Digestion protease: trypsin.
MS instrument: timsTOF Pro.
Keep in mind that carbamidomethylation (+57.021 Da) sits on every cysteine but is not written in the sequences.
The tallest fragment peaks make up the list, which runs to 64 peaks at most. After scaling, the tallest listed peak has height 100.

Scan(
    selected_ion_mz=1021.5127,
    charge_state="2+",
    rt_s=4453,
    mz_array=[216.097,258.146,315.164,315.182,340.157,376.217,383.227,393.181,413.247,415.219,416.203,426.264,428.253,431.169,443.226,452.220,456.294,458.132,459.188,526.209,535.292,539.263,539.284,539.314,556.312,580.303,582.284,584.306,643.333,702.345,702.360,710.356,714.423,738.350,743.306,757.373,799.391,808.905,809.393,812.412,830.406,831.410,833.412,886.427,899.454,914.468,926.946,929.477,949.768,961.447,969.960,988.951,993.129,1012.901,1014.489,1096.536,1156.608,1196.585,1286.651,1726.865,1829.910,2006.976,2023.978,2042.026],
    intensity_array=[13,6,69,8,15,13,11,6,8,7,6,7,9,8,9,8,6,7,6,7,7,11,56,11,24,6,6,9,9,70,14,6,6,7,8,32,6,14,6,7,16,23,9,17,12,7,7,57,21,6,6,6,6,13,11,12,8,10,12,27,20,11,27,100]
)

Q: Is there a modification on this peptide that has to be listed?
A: No, there is none to report.

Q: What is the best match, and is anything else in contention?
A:
  TNVLQSNENIVQYYTQK, 99%

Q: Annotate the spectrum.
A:
* 216.097 = b(2)
* 258.146 = y(2)-NH3
* 315.164 = b(3)
* 376.217 = y(3)
* 428.253 = b(4)
* 443.226 = int. LQSN
* 539.284 = y(4)
* 556.312 = b(5)
* 643.333 = b(6)
* 702.345 = y(5)
* 757.373 = b(7)
* 799.391 = y(13)-NH3^2
* 830.406 = y(6)
* 886.427 = b(8)
* 929.477 = y(7)
* 1096.536 = b(10)-NH3
* 1156.608 = y(9)
* 2042.026 = precursor

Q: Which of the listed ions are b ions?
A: b2, b3, b4, b5, b6, b7 and b8.

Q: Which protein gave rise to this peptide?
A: 26S proteasome regulatory subunit 8 homolog (let1, P41836), residues 7 to 23.

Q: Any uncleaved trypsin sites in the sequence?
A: No missed cleavages.